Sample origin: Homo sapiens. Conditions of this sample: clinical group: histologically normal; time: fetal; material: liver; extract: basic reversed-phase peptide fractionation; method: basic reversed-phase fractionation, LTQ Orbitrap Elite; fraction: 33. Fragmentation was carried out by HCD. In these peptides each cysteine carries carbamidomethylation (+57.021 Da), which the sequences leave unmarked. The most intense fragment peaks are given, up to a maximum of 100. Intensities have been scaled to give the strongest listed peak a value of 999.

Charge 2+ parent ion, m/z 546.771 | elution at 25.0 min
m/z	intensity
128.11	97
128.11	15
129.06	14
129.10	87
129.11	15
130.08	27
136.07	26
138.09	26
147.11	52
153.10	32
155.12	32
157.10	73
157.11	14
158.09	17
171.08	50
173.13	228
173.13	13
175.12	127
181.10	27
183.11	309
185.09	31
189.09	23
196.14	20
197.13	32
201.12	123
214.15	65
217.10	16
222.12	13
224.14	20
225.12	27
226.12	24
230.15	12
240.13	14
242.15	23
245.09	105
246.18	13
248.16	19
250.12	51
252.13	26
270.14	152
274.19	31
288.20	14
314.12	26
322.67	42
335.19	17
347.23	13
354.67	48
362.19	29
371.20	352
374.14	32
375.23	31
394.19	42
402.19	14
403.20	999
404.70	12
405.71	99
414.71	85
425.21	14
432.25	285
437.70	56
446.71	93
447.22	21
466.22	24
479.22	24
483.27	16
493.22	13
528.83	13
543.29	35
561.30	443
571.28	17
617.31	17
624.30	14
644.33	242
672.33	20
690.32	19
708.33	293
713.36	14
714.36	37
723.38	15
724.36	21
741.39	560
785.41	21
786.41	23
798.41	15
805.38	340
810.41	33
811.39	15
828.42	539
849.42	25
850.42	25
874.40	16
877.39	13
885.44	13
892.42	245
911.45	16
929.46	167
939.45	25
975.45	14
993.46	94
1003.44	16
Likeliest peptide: VTSPM(+15.99)EGTVR
Est. probability: 0.99
Modifications: oxidation on M5 | Formula: C44H77N13O17S | Theoretical neutral mass: 1091.5281 Da | Explained intensity: 80% | Bonds covered: 9 of 9 | Protein match: Pyruvate carboxylase, mitochondrial (PC, P11498) | Position in protein: 1149-1158 | Observed mass: 1091.527 Da
Fragment assignments: 175.12 = y1 +R; 274.19 = y2 +V; 375.23 = y3 +T; 432.25 = y4 +G; 561.30 = y5 +E; 708.33 = y6 +M(+15.99); 354.67 = y6++; 805.38 = y7 +P; 403.20 = y7++; 892.42 = y8 +S; 446.71 = y8++; 993.46 = y9 +T; 201.12 = b2 +VT; 157.11 = y1-H2O; 158.09 = y1-NH3; 543.29 = y5-H2O; 644.33 = y6-CH4SO; 690.32 = y6-H2O; 322.67 = y6-CH4SO++; 741.39 = y7-CH4SO; 371.20 = y7-CH4SO++; 394.19 = y7-H2O++; 828.42 = y8-CH4SO; 874.40 = y8-H2O; 414.71 = y8-CH4SO++; 437.70 = y8-H2O++; 929.46 = y9-CH4SO; 975.45 = y9-H2O; 183.11 = b2-H2O; 270.14 = b3-H2O; 173.13 = a2; 157.10 = int. SP-CO; 171.08 = int. TS-H2O; 185.09 = int. SP; 189.09 = int. TS; 217.10 = int. PM(+15.99)-CO; 245.09 = int. PM(+15.99); 374.14 = int. PM(+15.99)E